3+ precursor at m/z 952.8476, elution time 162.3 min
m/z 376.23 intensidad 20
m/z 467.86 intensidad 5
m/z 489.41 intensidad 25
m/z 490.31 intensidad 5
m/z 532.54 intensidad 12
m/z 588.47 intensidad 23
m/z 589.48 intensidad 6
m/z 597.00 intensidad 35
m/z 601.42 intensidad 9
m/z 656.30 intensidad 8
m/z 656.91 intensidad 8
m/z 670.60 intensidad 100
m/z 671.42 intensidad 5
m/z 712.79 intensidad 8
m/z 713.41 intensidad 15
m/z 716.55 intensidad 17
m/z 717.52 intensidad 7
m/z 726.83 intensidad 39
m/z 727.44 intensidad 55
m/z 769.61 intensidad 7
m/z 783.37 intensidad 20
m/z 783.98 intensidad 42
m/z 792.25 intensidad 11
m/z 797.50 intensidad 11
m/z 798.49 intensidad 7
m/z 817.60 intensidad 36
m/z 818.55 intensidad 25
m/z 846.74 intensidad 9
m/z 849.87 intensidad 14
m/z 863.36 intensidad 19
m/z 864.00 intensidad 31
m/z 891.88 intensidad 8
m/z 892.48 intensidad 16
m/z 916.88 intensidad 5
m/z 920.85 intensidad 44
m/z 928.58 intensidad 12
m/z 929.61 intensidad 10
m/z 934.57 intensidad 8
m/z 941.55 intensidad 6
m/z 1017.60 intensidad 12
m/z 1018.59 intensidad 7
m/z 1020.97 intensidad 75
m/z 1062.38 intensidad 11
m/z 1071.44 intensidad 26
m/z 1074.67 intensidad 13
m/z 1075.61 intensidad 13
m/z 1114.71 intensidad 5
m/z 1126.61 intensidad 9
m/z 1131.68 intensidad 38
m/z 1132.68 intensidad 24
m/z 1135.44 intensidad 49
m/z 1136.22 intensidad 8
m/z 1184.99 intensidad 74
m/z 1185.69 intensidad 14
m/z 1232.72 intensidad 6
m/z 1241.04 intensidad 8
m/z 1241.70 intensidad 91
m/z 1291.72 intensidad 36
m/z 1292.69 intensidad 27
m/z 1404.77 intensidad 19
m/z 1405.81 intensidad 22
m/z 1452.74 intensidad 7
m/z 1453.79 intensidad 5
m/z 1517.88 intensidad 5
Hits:
* (tmt)-EEIPVHEEFILC(cam)GGAETQVLK(tmt) 99%
Modified residues: a TMT 6/10/11-plex tag on the N-terminus, carbamidomethylation on C12 and a TMT 6/10/11-plex tag on K21; Molecular formula: C122[13C]8H208N28[15N]2O39S; Calculated monoisotopic mass: 2855.5145 Da; Mass error: +2.3 ppm; Intensity explained: 64%; Backbone bonds with an ion: 16 of 20; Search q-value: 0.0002; Organism: Homo sapiens; Order not fixed by the main ion series: E1-I3, P4-V5, A15-E16
Fragment assignments:
m/z 376.23 intensidad 20 [y1]
m/z 467.86 intensidad 5 [b6++]
m/z 489.41 intensidad 25 [y2]
m/z 490.31 intensidad 5 [y2 iso1]
m/z 532.54 intensidad 12 [b7++]
m/z 588.47 intensidad 23 [y3]
m/z 589.48 intensidad 6 [y3 iso1]
m/z 597.00 intensidad 35 [b8++]
m/z 601.42 intensidad 9 [b3]
m/z 656.30 intensidad 8 [unassigned]
m/z 656.91 intensidad 8 [unassigned]
m/z 670.60 intensidad 100 [b9++]
m/z 671.42 intensidad 5 [unassigned]
m/z 712.79 intensidad 8 [unassigned]
m/z 713.41 intensidad 15 [unassigned]
m/z 716.55 intensidad 17 [y4]
m/z 717.52 intensidad 7 [y4 iso1]
m/z 726.83 intensidad 39 [b10++]
m/z 727.44 intensidad 55 [unassigned]
m/z 769.61 intensidad 7 [unassigned]
m/z 783.37 intensidad 20 [b11++]
m/z 783.98 intensidad 42 [unassigned]
m/z 792.25 intensidad 11 [unassigned]
m/z 797.50 intensidad 11 [b5]
m/z 798.49 intensidad 7 [b5 iso1]
m/z 817.60 intensidad 36 [y5]
m/z 818.55 intensidad 25 [unassigned]
m/z 846.74 intensidad 9 [unassigned]
m/z 849.87 intensidad 14 [unassigned]
m/z 863.36 intensidad 19 [b12++]
m/z 864.00 intensidad 31 [unassigned]
m/z 891.88 intensidad 8 [b13++]
m/z 892.48 intensidad 16 [unassigned]
m/z 916.88 intensidad 5 [unassigned]
m/z 920.85 intensidad 44 [b14++]
m/z 928.58 intensidad 12 [y6-H2O]
m/z 929.61 intensidad 10 [unassigned]
m/z 934.57 intensidad 8 [b6]
m/z 941.55 intensidad 6 [unassigned]
m/z 1017.60 intensidad 12 [y7]
m/z 1018.59 intensidad 7 [y7 iso1]
m/z 1020.97 intensidad 75 [b16++]
m/z 1062.38 intensidad 11 [unassigned]
m/z 1071.44 intensidad 26 [unassigned]
m/z 1074.67 intensidad 13 [y8]
m/z 1075.61 intensidad 13 [unassigned]
m/z 1114.71 intensidad 5 [y9-NH3]
m/z 1126.61 intensidad 9 [unassigned]
m/z 1131.68 intensidad 38 [y9]
m/z 1132.68 intensidad 24 [y9 iso1]
m/z 1135.44 intensidad 49 [b18++]
m/z 1136.22 intensidad 8 [unassigned]
m/z 1184.99 intensidad 74 [b19++ or y19++]
m/z 1185.69 intensidad 14 [unassigned]
m/z 1232.72 intensidad 6 [unassigned]
m/z 1241.04 intensidad 8 [unassigned]
m/z 1241.70 intensidad 91 [unassigned]
m/z 1291.72 intensidad 36 [y10]
m/z 1292.69 intensidad 27 [y10 iso1]
m/z 1404.77 intensidad 19 [y11]
m/z 1405.81 intensidad 22 [unassigned]
m/z 1452.74 intensidad 7 [b10]
m/z 1453.79 intensidad 5 [b10 iso1]
m/z 1517.88 intensidad 5 [y12]

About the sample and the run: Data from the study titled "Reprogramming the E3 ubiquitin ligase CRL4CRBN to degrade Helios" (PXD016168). The sample originates from Homo sapiens. Sample details: run type: fraction series; strain: Jurkat; material: cells; health: T-cell acute lymphoblastic leukemia cell line; time: 4 hours; tmt channels: vehicle (DMSO) x3, ALV1 1 µM, ALV2 1 µM; fraction: 7. The protease here was trypsin. Fragmentation by CID; spectra measured on Orbitrap Fusion Lumos. Fragment m/z values are accurate only to about 0.5.